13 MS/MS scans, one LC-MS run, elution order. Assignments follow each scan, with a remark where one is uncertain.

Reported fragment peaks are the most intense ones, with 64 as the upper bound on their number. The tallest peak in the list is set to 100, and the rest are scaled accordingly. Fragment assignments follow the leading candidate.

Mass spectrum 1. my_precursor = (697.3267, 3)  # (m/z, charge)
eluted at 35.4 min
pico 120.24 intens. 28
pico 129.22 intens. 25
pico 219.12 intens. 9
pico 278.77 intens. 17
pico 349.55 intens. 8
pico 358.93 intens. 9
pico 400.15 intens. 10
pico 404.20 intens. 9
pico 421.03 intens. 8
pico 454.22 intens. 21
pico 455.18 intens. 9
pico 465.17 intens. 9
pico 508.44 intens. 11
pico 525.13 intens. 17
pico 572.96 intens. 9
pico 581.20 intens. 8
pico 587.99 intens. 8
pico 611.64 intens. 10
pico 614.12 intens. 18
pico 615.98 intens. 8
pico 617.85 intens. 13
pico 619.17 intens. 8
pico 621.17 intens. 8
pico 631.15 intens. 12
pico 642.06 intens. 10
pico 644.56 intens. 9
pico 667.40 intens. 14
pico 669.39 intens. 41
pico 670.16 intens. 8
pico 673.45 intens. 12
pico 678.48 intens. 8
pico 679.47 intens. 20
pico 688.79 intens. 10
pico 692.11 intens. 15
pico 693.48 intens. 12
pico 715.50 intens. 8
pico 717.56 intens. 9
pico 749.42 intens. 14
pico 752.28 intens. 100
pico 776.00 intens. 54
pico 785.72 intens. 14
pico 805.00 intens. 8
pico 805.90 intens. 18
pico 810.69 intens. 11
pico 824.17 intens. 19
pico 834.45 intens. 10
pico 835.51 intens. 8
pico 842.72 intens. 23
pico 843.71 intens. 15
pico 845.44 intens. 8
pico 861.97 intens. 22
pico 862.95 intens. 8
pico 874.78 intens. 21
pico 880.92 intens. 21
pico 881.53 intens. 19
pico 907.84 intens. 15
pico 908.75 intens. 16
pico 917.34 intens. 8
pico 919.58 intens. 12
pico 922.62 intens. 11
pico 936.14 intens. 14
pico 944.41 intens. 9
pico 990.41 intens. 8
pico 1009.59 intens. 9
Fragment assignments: -
Sequences that fit: no reliable match

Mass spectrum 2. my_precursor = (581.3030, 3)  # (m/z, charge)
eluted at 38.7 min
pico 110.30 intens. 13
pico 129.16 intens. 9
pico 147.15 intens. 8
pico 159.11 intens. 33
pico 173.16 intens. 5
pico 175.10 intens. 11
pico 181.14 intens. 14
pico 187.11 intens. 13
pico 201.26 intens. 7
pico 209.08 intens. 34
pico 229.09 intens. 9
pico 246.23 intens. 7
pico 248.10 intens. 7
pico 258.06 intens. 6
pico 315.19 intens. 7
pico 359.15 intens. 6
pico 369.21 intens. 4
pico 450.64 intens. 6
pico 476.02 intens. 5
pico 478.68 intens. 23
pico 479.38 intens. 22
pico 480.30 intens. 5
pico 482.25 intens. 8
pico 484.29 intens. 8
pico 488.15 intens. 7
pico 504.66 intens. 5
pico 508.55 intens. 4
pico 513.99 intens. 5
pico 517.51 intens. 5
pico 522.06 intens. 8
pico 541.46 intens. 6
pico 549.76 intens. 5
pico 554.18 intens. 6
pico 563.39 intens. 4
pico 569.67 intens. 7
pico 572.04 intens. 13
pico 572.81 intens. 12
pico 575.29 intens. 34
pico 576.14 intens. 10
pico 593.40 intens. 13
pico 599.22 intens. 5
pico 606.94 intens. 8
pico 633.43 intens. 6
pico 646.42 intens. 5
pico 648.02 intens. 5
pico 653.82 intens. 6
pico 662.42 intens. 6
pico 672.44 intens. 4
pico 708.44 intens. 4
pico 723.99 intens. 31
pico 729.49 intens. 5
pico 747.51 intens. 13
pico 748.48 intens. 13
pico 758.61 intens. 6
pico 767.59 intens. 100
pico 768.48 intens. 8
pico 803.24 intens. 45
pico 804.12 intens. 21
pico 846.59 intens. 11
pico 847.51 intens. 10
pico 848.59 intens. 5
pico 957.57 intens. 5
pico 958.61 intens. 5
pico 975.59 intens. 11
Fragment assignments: 175.10 -> y1, 181.14 -> a2, 209.08 -> b2, 229.09 -> y2-NH3, 246.23 -> y2, 482.25 -> y8^2+, 593.40 -> y5, 708.44 -> y6, 723.99 -> y13^2+, 767.59 -> y14^2+, 803.24 -> y15^2+
Sequences that fit:
* HASPTGIDRVDLAYAR, high, 98%
Precursor error: -2.0 ppm
Cleavages seen: 8 of 15

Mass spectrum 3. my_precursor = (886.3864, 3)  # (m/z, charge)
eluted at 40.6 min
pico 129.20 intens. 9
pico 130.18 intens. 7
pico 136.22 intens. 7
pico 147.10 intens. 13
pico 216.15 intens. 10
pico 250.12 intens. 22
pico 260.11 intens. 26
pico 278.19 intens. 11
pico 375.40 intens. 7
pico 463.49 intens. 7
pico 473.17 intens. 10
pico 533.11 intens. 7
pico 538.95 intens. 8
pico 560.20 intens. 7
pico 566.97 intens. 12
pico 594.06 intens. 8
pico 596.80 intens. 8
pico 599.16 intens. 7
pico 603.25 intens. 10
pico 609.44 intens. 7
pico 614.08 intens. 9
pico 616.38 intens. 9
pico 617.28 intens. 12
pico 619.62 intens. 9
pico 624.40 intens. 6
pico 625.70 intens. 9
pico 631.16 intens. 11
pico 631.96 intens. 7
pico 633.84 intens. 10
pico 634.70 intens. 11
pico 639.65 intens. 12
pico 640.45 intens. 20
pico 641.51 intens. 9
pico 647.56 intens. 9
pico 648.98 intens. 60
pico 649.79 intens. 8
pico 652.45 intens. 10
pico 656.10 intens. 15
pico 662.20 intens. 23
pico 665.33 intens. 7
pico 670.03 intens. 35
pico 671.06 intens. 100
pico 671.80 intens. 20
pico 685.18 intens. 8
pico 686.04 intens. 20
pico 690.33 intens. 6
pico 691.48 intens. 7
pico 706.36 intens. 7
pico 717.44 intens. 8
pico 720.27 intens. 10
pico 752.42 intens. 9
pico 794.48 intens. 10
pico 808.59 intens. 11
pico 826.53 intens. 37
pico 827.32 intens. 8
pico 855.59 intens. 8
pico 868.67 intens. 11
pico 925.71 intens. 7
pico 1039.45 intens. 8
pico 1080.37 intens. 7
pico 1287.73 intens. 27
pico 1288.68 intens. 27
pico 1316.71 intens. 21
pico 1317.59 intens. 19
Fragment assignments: -
Sequences that fit: not identified

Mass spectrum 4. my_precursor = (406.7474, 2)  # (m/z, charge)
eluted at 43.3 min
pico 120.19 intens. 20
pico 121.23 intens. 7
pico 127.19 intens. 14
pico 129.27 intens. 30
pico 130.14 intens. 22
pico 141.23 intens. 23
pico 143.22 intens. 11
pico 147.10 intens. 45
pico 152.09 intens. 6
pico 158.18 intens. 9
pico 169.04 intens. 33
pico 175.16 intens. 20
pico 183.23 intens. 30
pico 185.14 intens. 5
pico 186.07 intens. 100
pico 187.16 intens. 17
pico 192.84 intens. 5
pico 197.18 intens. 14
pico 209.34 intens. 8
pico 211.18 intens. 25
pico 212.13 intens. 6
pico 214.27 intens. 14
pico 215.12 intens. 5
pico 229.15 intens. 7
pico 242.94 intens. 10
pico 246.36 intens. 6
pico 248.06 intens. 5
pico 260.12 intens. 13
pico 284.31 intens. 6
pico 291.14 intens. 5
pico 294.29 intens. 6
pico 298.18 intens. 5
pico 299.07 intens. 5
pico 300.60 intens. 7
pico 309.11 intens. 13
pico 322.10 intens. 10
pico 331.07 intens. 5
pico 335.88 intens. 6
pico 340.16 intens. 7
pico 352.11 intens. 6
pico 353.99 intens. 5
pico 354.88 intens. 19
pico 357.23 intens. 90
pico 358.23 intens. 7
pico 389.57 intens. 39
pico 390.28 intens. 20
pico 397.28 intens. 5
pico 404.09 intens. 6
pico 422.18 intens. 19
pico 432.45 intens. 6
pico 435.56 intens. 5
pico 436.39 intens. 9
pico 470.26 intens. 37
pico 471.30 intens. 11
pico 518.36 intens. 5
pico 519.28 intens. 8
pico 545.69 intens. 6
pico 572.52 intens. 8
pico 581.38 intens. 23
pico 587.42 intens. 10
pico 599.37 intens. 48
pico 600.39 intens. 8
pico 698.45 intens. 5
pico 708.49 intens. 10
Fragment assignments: 147.10 -> y1, 186.07 -> a2, 260.12 -> y2, 340.16 -> y3-NH3, 357.23 -> y3, 358.23 -> y3 isotope, 470.26 -> y4, 471.30 -> y4 isotope, 581.38 -> y5-H2O, 599.37 -> y5, 600.39 -> y5 isotope, 698.45 -> y6
Sequences that fit:
* NVELPIK, fairly high, 95%
Precursor error: -0.1 ppm
Cleavages seen: 6 of 6

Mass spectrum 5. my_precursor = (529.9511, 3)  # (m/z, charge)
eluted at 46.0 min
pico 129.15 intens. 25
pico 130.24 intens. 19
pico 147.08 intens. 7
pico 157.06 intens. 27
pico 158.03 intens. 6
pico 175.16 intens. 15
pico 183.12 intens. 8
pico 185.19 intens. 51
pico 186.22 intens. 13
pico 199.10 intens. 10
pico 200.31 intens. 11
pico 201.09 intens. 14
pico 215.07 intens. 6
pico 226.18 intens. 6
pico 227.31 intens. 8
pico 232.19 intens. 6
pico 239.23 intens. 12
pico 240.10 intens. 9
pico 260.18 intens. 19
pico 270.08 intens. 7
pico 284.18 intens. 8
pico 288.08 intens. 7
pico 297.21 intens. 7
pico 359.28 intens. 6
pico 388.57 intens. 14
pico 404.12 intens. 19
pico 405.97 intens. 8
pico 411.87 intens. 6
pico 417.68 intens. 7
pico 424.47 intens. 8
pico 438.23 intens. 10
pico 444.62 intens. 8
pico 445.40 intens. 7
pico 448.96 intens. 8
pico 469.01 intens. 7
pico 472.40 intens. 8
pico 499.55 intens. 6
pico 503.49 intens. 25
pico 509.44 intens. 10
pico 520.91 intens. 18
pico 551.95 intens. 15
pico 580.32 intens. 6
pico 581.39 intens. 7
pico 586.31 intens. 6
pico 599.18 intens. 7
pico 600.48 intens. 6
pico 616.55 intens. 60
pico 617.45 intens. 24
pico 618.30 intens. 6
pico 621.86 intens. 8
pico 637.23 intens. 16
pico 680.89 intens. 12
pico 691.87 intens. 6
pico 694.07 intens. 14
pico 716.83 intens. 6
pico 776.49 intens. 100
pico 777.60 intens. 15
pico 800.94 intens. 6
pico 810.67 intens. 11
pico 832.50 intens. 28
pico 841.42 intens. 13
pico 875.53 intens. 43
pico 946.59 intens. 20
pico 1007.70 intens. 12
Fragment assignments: -
Sequences that fit: no peptide assigned

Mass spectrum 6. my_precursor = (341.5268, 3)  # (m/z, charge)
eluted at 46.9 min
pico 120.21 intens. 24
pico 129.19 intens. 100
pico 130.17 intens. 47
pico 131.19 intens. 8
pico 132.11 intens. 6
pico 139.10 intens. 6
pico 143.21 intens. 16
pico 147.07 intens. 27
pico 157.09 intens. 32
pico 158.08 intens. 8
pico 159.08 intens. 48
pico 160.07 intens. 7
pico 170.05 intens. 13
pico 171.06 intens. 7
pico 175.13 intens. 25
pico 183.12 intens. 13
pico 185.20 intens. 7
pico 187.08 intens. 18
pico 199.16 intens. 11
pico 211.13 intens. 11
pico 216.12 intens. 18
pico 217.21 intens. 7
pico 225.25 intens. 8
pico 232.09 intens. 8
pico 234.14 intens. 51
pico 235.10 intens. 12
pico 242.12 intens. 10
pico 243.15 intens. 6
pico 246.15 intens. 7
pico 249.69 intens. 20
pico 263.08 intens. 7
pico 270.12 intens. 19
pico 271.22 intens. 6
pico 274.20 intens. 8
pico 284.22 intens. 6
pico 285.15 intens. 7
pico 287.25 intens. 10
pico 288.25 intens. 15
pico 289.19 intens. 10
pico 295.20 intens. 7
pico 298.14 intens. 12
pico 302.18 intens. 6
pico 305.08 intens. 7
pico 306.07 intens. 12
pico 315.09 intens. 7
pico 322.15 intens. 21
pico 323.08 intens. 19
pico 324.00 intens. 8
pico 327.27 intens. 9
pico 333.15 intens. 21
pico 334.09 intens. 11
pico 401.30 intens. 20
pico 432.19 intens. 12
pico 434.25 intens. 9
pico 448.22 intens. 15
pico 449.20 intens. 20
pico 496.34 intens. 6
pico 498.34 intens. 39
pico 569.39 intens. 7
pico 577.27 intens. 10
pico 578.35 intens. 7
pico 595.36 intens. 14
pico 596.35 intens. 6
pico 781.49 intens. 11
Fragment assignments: 120.21 -> imm F, 129.19 -> y1-H2O, 147.07 -> y1, 159.08 -> imm W, 234.14 -> y2, 242.12 -> b2, 288.25 -> b4^2+, 298.14 -> y5^2+, 315.09 -> y3-H2O, 333.15 -> y3, 448.22 -> y4, 595.36 -> y5, 596.35 -> y5 isotope, 781.49 -> y6
Sequences that fit:
* IKWFDVSK, fairly high, 95%
Precursor error: -1.1 ppm
Cleavages seen: 6 of 7

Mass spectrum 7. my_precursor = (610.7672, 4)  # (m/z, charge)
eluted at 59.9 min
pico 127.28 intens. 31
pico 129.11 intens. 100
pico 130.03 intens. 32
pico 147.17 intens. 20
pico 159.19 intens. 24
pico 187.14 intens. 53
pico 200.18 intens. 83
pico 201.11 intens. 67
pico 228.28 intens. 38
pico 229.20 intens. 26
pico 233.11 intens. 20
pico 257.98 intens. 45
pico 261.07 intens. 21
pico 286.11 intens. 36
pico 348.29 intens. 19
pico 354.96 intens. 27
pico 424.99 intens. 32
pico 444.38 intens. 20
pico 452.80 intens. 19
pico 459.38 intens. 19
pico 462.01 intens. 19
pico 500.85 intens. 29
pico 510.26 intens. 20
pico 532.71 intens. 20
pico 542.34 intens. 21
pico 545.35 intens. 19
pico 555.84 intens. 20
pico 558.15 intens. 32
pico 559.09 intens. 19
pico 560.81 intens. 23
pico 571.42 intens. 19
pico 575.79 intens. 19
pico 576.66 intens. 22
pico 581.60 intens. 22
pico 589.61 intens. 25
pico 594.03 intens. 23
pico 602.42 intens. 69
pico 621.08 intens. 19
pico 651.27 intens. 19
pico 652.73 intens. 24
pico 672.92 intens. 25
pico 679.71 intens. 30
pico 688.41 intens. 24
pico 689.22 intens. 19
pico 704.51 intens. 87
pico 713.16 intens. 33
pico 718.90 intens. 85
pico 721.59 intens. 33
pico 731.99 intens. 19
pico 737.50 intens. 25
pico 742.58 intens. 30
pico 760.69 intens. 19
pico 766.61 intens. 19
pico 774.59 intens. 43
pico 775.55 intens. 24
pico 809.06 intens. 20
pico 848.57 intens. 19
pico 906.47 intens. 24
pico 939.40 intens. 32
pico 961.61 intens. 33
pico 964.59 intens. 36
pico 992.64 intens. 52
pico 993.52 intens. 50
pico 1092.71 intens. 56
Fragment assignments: -
Sequences that fit: unassigned

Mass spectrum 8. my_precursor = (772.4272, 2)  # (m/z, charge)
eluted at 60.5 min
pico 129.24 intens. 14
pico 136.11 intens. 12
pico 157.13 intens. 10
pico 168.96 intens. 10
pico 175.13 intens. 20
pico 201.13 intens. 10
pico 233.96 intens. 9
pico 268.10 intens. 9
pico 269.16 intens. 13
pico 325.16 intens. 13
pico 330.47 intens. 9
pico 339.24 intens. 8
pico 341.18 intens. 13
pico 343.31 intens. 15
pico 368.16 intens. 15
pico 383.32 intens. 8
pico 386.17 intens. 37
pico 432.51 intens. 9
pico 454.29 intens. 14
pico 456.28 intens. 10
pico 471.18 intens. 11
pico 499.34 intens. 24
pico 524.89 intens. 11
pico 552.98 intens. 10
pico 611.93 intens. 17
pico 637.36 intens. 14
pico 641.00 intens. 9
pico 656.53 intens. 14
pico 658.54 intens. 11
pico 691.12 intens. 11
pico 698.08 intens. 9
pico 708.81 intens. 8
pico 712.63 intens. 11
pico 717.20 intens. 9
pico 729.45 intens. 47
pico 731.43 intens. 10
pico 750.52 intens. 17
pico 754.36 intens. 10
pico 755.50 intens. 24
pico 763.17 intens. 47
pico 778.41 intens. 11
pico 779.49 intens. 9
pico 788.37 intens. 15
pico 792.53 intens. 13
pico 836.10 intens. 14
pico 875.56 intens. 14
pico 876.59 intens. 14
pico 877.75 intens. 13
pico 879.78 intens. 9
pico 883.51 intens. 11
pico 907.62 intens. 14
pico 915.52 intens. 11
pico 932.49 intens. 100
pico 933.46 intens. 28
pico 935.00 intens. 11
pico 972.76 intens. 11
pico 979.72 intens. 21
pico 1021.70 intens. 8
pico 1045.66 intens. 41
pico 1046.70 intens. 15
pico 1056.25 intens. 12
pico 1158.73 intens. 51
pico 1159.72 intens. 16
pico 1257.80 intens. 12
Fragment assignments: -
Sequences that fit: no confident match

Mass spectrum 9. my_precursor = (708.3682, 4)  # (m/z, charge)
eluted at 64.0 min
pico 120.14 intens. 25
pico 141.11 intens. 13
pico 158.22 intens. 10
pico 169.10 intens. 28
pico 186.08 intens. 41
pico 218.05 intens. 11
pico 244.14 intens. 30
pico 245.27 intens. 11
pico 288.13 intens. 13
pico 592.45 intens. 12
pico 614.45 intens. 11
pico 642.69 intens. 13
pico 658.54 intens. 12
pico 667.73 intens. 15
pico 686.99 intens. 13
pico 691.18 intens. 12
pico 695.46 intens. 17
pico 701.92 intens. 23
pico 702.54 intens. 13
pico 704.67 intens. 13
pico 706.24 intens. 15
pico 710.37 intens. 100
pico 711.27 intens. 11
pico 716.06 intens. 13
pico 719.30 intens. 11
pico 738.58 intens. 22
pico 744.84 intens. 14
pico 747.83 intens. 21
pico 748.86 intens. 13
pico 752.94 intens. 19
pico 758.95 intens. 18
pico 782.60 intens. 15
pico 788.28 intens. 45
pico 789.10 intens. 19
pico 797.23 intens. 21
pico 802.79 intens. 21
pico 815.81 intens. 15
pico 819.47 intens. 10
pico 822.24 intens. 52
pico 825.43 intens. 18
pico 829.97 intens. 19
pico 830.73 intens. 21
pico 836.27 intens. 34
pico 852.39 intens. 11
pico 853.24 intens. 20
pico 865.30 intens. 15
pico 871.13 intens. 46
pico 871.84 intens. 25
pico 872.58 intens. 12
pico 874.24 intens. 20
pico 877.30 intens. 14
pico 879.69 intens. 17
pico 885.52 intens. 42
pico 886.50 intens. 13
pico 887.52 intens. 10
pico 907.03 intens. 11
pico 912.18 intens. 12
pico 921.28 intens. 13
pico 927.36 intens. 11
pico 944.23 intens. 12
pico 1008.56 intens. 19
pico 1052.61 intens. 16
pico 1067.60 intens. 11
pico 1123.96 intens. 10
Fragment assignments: -
Sequences that fit: no reliable match

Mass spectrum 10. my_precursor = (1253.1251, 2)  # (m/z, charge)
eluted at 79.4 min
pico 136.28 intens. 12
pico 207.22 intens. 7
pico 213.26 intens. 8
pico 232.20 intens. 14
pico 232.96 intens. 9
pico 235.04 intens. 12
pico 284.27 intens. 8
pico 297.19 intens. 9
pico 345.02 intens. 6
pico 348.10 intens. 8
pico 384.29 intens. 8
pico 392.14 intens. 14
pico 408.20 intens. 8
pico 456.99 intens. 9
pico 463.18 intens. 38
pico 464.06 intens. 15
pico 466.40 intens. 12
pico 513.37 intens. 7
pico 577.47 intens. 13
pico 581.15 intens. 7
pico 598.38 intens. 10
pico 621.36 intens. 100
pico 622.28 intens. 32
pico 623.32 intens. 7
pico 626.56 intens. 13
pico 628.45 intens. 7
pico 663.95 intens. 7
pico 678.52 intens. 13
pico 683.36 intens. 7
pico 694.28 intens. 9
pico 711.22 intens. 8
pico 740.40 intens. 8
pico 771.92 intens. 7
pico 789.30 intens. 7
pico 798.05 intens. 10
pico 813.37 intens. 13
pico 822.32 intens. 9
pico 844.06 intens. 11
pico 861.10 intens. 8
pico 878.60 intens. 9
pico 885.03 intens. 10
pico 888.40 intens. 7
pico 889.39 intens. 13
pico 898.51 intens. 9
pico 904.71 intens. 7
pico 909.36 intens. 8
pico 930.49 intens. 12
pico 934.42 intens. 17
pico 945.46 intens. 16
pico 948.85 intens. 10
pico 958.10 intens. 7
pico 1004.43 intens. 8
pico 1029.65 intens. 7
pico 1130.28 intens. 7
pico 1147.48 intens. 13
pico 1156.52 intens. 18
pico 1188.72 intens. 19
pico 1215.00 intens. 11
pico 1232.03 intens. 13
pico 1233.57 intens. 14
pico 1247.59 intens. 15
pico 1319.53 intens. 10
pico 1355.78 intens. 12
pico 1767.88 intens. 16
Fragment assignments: 136.28 -> imm Y, 232.20 -> y2, 621.36 -> y5, 622.28 -> y5 isotope, 678.52 -> y14^2+, 888.40 -> y8, 945.46 -> y9, 1004.43 -> b9-H2O, 1130.28 -> y23-H2O^2+, 1247.59 -> b12, 1355.78 -> y14
Sequences that fit:
* IDIYAYPSVGAPAGGQGPGIPYEGR, fairly high, 90%
Precursor error: +0.8 ppm
Cleavages seen: 6 of 24

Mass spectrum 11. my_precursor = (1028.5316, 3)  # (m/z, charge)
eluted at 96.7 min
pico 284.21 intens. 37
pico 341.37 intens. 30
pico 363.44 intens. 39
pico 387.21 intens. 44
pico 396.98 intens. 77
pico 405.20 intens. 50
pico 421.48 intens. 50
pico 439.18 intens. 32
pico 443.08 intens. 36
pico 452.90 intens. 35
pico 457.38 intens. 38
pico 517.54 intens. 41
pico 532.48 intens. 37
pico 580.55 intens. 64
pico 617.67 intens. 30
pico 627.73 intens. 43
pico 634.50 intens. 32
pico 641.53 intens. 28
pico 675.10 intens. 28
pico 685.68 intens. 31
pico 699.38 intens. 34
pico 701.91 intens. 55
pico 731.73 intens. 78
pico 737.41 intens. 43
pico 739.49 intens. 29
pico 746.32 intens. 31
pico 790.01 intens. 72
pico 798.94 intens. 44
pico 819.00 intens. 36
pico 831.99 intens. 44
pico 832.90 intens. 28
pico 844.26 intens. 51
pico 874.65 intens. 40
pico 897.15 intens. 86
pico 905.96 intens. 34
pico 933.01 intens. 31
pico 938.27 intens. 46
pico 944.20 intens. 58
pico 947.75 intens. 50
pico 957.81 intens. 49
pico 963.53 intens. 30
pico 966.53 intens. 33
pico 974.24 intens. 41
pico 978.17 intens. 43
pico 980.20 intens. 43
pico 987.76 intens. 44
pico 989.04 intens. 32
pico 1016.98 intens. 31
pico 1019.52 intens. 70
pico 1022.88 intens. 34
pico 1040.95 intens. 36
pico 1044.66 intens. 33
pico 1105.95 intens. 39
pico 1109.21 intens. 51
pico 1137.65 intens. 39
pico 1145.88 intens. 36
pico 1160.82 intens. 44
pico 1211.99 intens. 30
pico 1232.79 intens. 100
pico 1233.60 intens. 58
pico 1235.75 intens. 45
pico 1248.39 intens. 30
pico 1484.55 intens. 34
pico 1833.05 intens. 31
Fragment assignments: -
Sequences that fit: unidentified

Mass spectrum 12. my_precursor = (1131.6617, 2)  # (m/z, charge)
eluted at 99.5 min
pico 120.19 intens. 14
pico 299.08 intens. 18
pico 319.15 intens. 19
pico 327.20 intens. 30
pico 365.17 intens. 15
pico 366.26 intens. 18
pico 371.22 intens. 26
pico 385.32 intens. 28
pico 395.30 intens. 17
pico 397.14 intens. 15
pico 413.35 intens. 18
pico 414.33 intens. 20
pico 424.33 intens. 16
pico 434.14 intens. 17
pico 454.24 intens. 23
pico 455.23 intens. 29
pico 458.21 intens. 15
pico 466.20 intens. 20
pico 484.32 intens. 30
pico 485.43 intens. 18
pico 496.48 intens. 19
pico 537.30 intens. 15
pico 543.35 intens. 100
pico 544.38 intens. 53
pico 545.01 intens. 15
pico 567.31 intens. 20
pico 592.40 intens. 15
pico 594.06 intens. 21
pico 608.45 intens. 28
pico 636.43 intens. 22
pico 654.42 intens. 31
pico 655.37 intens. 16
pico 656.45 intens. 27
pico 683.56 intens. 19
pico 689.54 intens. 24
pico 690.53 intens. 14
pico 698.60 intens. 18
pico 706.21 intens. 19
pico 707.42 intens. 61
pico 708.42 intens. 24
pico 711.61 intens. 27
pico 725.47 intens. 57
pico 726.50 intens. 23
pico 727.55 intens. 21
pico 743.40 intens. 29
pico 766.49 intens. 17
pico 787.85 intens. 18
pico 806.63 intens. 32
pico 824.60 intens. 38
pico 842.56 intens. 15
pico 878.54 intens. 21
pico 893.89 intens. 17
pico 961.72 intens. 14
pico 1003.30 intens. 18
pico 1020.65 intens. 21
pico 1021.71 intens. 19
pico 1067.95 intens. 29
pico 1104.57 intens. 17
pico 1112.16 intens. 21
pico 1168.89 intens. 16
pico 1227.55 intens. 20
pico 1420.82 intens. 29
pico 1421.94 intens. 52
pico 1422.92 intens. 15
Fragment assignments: 120.19 -> imm F, 385.32 -> a4, 395.30 -> b4-H2O, 413.35 -> b4, 484.32 -> b5, 543.35 -> y5, 654.42 -> b7-H2O, 655.37 -> b7-H2O isotope, 656.45 -> y6, 725.47 -> b8-H2O, 726.50 -> b8-H2O isotope, 743.40 -> b8, 824.60 -> b9-H2O, 842.56 -> b9, 1020.65 -> y10, 1420.82 -> y14
Sequences that fit:
* SIVLASTAVPGVFPPVAIPAEVK, fairly high, 90%
Precursor error: +2.4 ppm
Cleavages seen: 7 of 22

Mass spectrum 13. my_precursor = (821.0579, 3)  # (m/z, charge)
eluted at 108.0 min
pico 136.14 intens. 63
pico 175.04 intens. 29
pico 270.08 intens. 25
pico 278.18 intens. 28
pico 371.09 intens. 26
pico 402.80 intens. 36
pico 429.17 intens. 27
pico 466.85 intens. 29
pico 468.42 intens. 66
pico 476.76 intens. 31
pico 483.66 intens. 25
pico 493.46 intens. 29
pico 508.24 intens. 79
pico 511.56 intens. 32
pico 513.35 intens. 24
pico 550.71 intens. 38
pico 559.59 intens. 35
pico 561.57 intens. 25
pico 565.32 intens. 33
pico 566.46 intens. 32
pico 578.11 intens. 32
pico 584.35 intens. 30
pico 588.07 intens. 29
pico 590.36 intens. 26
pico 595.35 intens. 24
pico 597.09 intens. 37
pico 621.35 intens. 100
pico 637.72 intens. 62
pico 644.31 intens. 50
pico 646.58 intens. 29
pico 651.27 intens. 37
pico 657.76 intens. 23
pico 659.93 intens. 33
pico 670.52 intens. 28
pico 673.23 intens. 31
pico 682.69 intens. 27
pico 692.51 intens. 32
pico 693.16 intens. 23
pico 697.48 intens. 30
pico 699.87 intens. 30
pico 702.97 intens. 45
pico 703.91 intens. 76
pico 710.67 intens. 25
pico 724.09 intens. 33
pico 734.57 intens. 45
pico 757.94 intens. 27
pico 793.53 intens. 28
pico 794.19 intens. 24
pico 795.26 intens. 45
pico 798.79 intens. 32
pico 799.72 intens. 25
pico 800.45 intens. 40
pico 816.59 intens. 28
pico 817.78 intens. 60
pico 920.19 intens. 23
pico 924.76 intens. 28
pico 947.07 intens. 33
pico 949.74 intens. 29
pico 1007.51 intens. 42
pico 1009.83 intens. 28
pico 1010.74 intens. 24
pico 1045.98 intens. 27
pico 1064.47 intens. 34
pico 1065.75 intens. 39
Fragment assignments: 136.14 -> imm Y, 175.04 -> y1, 508.24 -> y4, 621.35 -> y5, 646.58 -> y11^2+, 734.57 -> y6, 793.53 -> y13^2+, 949.74 -> y8, 1007.51 -> b10, 1064.47 -> y9
Sequences that fit:
* FPDAGVAMSMYNLDQSIIDFAR, fairly high, 90%
Precursor error: +2.6 ppm
Cleavages seen: 9 of 21

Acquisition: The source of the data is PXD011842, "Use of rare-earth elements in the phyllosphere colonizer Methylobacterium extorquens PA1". The sample analysed here came from Methylorubrum extorquens PA1. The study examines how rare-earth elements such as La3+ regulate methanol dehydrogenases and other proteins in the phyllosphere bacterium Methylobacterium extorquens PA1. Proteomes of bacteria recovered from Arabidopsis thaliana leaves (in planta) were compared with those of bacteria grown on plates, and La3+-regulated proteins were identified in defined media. Recorded for this sample: strain: PA1; material: bacterial cells. Proteins were subjected to digestion with trypsin. The instrument in this experiment was Orbitrap Fusion; ions were fragmented by HCD. Fragment m/z values are accurate only to about 0.5.